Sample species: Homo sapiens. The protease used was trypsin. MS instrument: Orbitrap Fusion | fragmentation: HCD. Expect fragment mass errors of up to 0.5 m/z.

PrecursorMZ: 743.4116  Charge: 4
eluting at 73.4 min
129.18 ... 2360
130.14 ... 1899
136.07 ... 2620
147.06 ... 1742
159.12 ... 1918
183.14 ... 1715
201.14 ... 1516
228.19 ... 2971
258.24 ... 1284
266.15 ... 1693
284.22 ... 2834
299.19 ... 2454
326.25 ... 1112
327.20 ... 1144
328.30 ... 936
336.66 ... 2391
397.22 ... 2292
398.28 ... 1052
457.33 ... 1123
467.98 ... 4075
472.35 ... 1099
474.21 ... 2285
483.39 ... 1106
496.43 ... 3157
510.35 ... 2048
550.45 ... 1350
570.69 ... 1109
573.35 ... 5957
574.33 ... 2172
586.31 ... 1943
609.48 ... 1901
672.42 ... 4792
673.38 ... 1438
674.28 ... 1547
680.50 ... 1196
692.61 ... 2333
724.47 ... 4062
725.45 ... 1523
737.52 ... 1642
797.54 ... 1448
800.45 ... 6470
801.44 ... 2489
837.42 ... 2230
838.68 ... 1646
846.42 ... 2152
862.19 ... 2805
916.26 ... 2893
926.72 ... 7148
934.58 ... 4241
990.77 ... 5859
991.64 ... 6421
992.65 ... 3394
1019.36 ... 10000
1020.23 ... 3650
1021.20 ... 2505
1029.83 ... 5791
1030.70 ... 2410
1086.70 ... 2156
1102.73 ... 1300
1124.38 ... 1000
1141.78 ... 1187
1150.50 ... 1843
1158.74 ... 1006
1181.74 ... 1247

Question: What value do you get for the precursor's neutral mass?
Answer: The calculation (m/z − 1.00728) × 4 returns 2969.617 Da.

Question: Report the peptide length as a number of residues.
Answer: The peptide has 26 residues.

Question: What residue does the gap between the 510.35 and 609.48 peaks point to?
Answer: A gap of 99.13 fits valine (V), residue mass 99.07.

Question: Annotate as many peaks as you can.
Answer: [(129.18, "a1 or y1-H2O"), (147.06, "y1"), (266.15, "y2-H2O"), (284.22, "y2"), (327.20, "b3-H2O"), (336.66, "b6++"), (397.22, "y3"), (457.33, "b8++"), (467.98, "y8++"), (474.21, "b4"), (496.43, "y9++"), (510.35, "y4"), (573.35, "b5"), (574.33, "b5 isotope"), (609.48, "y5"), (672.42, "b6"), (673.38, "b6 isotope"), (692.61, "b12++"), (724.47, "y6"), (725.45, "y6 isotope"), (797.54, "b14++"), (800.45, "b7"), (801.44, "b7 isotope"), (837.42, "y7"), (862.19, "b15++"), (916.26, "y16++"), (926.72, "b16++"), (934.58, "y8"), (990.77, "b17++"), (991.64, "y9"), (992.65, "y9 isotope"), (1019.36, "b18++"), (1029.83, "y18++"), (1124.38, "b20++"), (1150.50, "y20++"), (1181.74, "b21++")]

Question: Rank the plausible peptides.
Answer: RGMEVVQLNLSRPIEEQGPLDVIIHK
Assignment confidence: 0.99

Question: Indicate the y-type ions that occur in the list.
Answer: y1, y2, y3, y4, y5, y6, y7, y8, y9, y16, y18 and y20.